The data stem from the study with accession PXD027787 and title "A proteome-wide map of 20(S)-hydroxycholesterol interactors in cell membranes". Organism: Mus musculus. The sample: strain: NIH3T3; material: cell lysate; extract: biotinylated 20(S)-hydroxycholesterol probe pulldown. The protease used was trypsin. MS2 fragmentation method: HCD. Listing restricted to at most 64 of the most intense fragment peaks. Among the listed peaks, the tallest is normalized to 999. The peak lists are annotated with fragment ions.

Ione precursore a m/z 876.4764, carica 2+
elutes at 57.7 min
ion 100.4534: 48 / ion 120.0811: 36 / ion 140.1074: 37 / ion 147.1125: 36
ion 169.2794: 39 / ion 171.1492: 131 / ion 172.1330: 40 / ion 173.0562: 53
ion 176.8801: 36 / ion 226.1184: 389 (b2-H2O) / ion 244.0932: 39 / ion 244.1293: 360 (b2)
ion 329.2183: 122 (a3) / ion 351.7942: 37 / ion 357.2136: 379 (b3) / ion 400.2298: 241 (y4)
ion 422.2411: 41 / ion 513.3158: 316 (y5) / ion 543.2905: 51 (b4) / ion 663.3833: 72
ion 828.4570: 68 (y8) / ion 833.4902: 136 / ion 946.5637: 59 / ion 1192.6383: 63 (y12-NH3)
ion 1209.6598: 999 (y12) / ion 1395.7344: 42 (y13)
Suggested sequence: [Carbamyl]-TVLWPNGLSLDIPAGR
Reliability: 40%